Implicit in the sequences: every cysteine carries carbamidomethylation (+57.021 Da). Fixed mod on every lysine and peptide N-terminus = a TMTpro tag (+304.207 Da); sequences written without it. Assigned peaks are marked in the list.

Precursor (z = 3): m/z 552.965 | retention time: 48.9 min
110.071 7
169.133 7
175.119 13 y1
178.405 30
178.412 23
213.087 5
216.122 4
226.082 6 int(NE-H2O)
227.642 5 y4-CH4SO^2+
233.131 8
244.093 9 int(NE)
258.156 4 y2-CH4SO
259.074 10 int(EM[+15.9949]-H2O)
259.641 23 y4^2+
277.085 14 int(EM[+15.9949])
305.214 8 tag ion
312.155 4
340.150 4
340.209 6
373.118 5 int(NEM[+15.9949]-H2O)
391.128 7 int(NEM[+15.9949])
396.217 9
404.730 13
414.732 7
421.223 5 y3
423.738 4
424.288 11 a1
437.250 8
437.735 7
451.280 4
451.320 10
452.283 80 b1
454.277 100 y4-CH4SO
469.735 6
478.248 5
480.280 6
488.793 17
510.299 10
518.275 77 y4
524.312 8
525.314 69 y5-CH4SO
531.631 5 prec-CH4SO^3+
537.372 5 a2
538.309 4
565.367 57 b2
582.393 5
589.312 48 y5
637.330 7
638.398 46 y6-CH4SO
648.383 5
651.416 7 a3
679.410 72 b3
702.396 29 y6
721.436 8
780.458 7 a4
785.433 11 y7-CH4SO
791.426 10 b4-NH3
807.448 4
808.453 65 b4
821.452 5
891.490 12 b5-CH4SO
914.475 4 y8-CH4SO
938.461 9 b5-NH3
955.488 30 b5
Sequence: FLNEM[+15.9949]IAPVM[+15.9949]R [firm, 99%]
Mods: oxidation on M5 and oxidation on M10
Theoretical neutral mass: 1655.8700 Da
Intensity explained: 77%
Cleavages seen: 9 of 10
Protein: Prenylcysteine oxidase 1 (PCYOX1, Q9UHG3)
Residues: 212-222
Precursor neutral mass: 1655.873 Da
Order taken from the database: V9-M10

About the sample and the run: The biological material was derived from Homo sapiens. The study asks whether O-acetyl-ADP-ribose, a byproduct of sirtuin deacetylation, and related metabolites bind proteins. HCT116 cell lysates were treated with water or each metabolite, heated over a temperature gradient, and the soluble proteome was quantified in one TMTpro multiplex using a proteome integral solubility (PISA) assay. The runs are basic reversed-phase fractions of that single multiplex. Sample details: strain: HCT116; material: cell lysate; extract: soluble fraction after 48-58 °C heat gradient; multiplexed treatments: water control, O-acetyl-ADP-ribose, ADP-ribose, nicotinamide, NAD, AMP (1 mM each). Proteins were cut into peptides with trypsin. The spectra come from Orbitrap Fusion Lumos, and fragmentation was by HCD.